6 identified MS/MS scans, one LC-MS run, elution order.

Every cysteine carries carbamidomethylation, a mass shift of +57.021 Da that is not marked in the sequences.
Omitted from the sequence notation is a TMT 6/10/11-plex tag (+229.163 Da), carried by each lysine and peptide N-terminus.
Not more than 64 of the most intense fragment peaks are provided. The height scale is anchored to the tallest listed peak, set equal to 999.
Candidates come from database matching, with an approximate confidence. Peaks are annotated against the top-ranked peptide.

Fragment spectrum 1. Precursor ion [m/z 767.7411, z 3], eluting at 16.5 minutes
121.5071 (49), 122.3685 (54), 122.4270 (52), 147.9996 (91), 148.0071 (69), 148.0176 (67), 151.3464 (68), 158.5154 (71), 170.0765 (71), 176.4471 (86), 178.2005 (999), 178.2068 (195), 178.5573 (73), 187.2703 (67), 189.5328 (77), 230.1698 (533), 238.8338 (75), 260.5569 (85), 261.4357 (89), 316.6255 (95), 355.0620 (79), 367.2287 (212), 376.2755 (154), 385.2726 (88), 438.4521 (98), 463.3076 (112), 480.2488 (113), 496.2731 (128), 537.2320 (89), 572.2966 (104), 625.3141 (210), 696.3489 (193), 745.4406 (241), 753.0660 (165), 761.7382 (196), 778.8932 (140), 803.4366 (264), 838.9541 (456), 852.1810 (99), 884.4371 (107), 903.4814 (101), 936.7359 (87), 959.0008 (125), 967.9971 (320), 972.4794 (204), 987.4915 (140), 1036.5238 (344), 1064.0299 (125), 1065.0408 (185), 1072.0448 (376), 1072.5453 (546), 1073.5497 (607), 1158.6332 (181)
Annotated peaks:
whole tag 230.1698
y14^2 838.9541
y16^2 967.9971
y13^2 803.4366
y5 745.4406
b1 367.2287
b3 625.3141
parent-H2O^3 761.7382
b4 696.3489
y9 1158.6332
y1 376.2755
b12^2 778.8932
b7 987.4915
b2 496.2731
y16-H2O^2 959.0008
y2 463.3076
b14^2 884.4371
b8^2 572.2966
y15^2 903.4814
Sequences that fit:
* HEEAPGHRPTTNPNASK | 99%
Monoisotopic mass: 2300.2027 Da
Protein match: Cysteine and glycine-rich protein 1 (Csrp1, P97315)
Location: 92-108

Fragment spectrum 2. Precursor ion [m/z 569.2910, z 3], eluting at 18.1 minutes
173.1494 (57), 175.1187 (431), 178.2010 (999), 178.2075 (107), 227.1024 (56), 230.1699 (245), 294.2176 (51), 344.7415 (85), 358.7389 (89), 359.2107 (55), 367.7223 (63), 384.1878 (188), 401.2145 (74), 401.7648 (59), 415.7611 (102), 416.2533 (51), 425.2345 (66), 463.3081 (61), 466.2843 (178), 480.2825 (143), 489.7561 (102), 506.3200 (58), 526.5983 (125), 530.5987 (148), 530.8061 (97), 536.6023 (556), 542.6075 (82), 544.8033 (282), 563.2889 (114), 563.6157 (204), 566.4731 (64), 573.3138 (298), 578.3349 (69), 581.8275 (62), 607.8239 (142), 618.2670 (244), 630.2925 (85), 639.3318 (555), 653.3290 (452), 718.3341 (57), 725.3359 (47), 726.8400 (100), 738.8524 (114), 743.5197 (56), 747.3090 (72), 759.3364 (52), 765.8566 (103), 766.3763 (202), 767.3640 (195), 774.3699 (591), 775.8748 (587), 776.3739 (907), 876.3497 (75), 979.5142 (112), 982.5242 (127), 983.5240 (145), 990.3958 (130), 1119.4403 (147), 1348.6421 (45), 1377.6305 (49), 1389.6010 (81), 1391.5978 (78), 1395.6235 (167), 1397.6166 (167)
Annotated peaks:
b7^2 653.3290
y1 175.1187
b6^2 573.3138
b5^2 544.8033
whole tag 230.1699
y5 618.2670
parent-NH3^3 563.6157
b9^2 766.3763
y3-NH3 384.1878
y9 1119.4403
b4^2 480.2825
y8 990.3958
parent-H2O^3 563.2889
b3^2 415.7611
b2^2 358.7389
y7 876.3497
y3 401.2145
y6 747.3090
b1^2 294.2176
Sequences that fit:
* KENEEGCPER | 99%
Monoisotopic mass: 1704.8507 Da
Protein match: 17S U2 SnRNP complex component HTATSF1 (Htatsf1, Q8BGC0)
Location: 471-480

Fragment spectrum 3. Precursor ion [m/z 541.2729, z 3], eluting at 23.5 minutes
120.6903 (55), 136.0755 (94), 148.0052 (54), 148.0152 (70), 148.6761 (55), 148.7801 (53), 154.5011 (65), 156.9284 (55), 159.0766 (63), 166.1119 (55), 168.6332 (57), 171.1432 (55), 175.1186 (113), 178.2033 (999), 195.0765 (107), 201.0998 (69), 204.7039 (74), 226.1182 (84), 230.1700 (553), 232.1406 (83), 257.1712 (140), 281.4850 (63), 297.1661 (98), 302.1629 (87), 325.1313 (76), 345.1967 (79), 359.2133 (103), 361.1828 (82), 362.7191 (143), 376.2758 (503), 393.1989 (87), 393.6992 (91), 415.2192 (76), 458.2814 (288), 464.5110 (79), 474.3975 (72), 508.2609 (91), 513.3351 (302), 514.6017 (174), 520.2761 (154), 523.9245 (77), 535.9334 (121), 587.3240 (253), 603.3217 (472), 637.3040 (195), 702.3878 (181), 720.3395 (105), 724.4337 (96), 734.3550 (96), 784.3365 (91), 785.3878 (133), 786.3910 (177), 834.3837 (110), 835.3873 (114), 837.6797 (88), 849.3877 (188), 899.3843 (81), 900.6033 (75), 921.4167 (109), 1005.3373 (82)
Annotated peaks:
whole tag 230.1700
y1 376.2758
y2 513.3351
b3 637.3040
y4^2 362.7191
y2^2 257.1712
b5-CH4SO isotope 835.3873
b5-CH4SO 834.3837
b4-CH4SO 720.3395
y4 724.4337
imm Y 136.0755
b4 784.3365
b2 508.2609
b1 345.1967
Sequences that fit:
* DYEM[Oxidation]NPNHK | 99%
Monoisotopic mass: 1620.7972 Da
Protein match: SAFB-like transcription modulator (Sltm, Q8CH25)
Location: 296-304

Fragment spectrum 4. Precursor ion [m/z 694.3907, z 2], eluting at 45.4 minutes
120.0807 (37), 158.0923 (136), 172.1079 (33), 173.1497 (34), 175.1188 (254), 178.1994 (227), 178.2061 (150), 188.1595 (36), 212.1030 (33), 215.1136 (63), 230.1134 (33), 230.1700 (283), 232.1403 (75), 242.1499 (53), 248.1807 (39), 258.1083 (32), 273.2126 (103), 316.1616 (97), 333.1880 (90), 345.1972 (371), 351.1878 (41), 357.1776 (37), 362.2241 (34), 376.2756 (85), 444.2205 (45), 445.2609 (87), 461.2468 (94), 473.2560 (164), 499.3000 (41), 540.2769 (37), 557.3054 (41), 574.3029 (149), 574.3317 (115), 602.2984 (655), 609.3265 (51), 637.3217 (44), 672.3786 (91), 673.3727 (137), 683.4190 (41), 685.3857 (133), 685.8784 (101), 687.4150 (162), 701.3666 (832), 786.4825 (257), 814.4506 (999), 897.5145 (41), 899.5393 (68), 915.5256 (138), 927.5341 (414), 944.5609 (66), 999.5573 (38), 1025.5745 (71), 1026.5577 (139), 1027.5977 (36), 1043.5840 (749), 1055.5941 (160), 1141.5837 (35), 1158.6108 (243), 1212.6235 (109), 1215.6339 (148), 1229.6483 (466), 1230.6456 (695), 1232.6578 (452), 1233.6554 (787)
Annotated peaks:
b5 814.4506
b4 701.3666
y9 1043.5840
b3 602.2984
b6 927.5341
b1 345.1972
whole tag 230.1700
y7 786.4825
y1 175.1188
b2 473.2560
y6 687.4150
b7 1055.5941
a3 574.3029
y9-NH3 1026.5577
y8 915.5256
a4 673.3727
y1-NH3 158.0923
parent-H2O^2 685.3857
y5 574.3317
parent-NH3^2 685.8784
y3-NH3 316.1616
y4 461.2468
y3 333.1880
a2 445.2609
y2 232.1403
y9-H2O 1025.5745
a6 899.5393
y2-NH3 215.1136
int(LQ) 242.1499
y4-NH3 444.2205
y5-NH3 557.3054
y8-H2O 897.5145
int(QEV) 357.1776
a7 1027.5977
int(QT-H2O) 212.1030
int(QT) 230.1134
int(QE) 258.1083
Sequences that fit:
* DQEVLLQTGR | 99%
Monoisotopic mass: 1386.7670 Da

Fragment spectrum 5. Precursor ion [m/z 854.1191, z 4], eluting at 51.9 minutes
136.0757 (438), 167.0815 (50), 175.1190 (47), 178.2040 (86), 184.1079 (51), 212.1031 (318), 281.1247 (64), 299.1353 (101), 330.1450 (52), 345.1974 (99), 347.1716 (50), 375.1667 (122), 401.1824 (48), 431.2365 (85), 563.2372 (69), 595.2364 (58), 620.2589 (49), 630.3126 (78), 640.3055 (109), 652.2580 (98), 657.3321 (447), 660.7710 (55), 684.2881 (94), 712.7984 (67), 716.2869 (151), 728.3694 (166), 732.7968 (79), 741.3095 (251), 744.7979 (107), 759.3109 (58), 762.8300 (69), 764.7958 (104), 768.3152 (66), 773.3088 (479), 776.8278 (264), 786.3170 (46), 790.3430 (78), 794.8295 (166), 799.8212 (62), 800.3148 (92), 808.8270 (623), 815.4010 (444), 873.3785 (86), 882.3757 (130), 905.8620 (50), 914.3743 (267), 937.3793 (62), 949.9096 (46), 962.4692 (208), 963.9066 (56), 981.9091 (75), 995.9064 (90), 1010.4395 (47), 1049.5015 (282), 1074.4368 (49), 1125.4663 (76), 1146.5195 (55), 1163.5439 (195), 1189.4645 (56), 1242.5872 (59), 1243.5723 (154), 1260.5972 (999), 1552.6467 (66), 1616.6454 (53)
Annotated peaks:
y11 1260.5972
b13^2 808.8270
b12^2 773.3088
y5 657.3321
y7 815.4010
imm Y 136.0757
int(PN) 212.1031
y9 1049.5015
b15^2 914.3743
y8 962.4692
y10 1163.5439
y6 728.3694
y11-NH3 1243.5723
b10^2 716.2869
int(PNY) 375.1667
y5-NH3 640.3055
b11^2 744.7979
b12-NH3^2 764.7958
int(PNS) 299.1353
b1 345.1974
b9^2 652.2580
b13-NH3^2 800.3148
b16^2 995.9064
b6-CH4SO 873.3785
y3 431.2365
b5 790.3430
b4 630.3126
b8-CH4SO 1125.4663
b13-CH4SO 1552.6467
int(PNS-H2O) 281.1247
b6 937.3793
b13-H2O^2 799.8212
y11-H2O 1242.5872
b8^2 595.2364
b8 1189.4645
y10-NH3 1146.5195
b13 1616.6454
int(PN-CO) 184.1079
b15-NH3^2 905.8620
b7 1074.4368
y1 175.1190
b7-CH4SO 1010.4395
Sequences that fit:
* DGPMCM[Oxidation]HDNQGGAPNYYPNSFSAPEQQR | 99%
Monoisotopic mass: 3412.4498 Da
Protein match: Catalase (Cat, P24270)
Location: 389-416

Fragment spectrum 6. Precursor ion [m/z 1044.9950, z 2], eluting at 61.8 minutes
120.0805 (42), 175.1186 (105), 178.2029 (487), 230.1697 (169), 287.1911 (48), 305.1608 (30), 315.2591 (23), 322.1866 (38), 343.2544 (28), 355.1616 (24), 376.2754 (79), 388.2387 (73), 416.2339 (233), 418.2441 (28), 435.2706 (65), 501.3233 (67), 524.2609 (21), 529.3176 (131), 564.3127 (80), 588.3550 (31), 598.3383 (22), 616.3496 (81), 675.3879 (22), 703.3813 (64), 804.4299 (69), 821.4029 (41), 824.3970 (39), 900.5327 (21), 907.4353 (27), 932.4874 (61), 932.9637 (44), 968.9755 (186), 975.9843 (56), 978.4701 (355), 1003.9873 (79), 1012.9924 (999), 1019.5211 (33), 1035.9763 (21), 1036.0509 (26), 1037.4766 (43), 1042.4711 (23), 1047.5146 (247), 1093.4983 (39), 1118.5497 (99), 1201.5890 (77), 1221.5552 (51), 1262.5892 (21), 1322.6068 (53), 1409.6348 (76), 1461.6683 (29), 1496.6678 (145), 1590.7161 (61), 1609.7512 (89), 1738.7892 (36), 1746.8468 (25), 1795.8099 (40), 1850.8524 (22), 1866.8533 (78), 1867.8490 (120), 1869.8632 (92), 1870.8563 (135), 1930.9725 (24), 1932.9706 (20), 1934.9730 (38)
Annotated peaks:
parent-CH4SO^2 1012.9924
y8-CH4SO 978.4701
b8 1047.5146
b2 416.2339
whole tag 230.1697
y13-CH4SO 1496.6678
b3 529.3176
y1 175.1186
b9 1118.5497
y14-CH4SO 1609.7512
b4 616.3496
y4 564.3127
b10-CH4SO 1201.5890
y12-CH4SO 1409.6348
a2 388.2387
b6 804.4299
a3 501.3233
y3 435.2706
b5 703.3813
b13-CH4SO 1590.7161
b7 932.4874
y11-CH4SO 1322.6068
y10-CH4SO 1221.5552
b1 287.1911
imm F 120.0805
y6 824.3970
y9-CH4SO 1093.4983
y2 322.1866
y15-CH4SO 1738.7892
a8 1019.5211
a4 588.3550
y2-NH3 305.1608
b12-CH4SO 1461.6683
y3-NH3 418.2441
y7-CH4SO 907.4353
y8 1042.4711
a5 675.3879
b4-H2O 598.3383
parent-H2O^2 1035.9763
Sequences that fit:
* GEISSTQDAM[Oxidation]MEEIFR | 95%
Monoisotopic mass: 2087.9706 Da
Protein match: Bleomycin hydrolase (Blmh, Q8R016)
Location: 203-218

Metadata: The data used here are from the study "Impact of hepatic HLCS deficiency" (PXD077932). Species: Mus musculus. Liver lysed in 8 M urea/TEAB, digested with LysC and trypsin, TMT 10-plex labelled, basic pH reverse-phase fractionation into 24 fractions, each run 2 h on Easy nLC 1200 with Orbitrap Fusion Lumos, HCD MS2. The sample: run type: fraction series; material: liver; genotype: Hlcs floxed; time: 24 h fasted; tmt mix: eGFP-injected control and iCre-injected Hlcs liver knockout; fraction: 22. Digestion protease: trypsin. Tandem mass spectra were obtained on Orbitrap Fusion Lumos by means of HCD fragmentation.